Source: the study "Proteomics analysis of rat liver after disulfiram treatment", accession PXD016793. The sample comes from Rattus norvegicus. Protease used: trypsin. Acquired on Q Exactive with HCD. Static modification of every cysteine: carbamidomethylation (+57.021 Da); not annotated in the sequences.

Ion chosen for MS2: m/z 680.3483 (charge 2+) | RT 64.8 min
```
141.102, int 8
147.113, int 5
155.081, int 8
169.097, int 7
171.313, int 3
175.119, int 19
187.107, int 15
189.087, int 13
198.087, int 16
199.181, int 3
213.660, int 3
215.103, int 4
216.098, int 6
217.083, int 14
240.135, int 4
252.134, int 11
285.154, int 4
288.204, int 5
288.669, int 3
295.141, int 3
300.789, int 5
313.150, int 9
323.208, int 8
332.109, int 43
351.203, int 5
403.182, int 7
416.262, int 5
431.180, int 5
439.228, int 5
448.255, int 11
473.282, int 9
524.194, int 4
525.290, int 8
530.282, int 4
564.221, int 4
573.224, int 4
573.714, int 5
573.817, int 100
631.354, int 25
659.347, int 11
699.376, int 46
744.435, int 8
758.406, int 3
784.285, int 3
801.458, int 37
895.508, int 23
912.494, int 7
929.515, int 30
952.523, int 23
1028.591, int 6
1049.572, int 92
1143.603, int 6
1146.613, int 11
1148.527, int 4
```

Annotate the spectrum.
{"175.119": "y(1)", "288.204": "y(2)", "416.262": "y(3)", "631.354": "y(5)", "744.435": "y(6)", "801.458": "y(7)", "929.515": "y(8)", "1028.591": "y(9)", "1143.603": "y(10)", "217.083": "b(2)", "332.109": "b(3)", "431.180": "b(4)", "912.494": "y(8)-NH3", "189.087": "a(2)", "403.182": "a(4)", "285.154": "internal-VQG"}

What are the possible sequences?
SEDVQGISQQIR
How sure: confident, 99%